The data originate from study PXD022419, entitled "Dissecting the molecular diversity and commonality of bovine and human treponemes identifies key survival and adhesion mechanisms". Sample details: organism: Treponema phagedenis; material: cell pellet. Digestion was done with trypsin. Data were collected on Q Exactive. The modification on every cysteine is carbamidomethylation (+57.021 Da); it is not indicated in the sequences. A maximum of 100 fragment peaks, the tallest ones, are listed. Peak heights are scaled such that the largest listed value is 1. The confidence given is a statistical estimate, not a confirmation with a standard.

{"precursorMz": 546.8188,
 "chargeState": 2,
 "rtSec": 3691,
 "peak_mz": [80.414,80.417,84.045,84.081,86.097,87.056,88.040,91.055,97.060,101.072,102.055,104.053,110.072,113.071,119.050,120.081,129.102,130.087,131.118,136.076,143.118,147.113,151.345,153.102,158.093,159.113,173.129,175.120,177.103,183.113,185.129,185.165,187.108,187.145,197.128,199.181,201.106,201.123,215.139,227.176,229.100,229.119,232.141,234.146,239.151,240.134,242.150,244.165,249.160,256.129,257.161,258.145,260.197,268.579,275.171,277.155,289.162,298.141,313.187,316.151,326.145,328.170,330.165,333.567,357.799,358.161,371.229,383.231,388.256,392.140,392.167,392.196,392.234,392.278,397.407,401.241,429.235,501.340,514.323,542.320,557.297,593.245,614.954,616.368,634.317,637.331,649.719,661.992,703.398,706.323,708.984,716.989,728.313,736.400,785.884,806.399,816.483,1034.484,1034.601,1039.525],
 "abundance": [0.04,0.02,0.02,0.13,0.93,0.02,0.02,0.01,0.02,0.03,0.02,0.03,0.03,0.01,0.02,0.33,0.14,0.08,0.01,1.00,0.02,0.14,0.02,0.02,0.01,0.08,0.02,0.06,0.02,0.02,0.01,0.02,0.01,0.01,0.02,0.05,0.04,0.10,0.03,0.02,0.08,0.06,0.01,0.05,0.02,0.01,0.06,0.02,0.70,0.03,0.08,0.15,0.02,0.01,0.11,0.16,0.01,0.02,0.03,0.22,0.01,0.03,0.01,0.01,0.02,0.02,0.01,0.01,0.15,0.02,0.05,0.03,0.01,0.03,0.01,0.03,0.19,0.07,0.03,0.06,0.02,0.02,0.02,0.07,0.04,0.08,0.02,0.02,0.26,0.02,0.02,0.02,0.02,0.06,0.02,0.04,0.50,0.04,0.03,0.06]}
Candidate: YLLSDILQK - 99%
Modifications: none
Calculated mass: 1091.6227 Da
Matched intensity: 72%
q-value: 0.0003
Protein match: beta-N-acetylhexosaminidase (FUT82_14325, A0A0B7GS22)
Location: 290-298
Observed mass: 1091.623 Da
Labelled peaks: 147.113 is y1; 275.171 is y2; 388.256 is y3; 501.340 is y4; 616.368 is y5; 703.398 is y6; 816.483 is y7; 277.155 is b2; 129.102 is y1-H2O; 130.087 is y1-NH3; 257.161 is y2-H2O; 258.145 is y2-NH3; 371.229 is y3-NH3; 249.160 is a2; 173.129 is internal-LS-CO; 183.113 is internal-LS-H2O; 199.181 is internal-LL-CO; 201.123 is internal-LS; 227.176 is internal-LL; 229.119 is internal-DI; 242.150 is internal-LQ; 298.141 is internal-LSD-H2O; 316.151 is internal-LSD; 429.235 is internal-LLSD; 84.045 is Imm-Q-NH3; 84.081 is Imm-K-NH3; 86.097 is Imm-L/I; 88.040 is Imm-D; 101.072 is Imm-Q; 136.076 is Imm-Y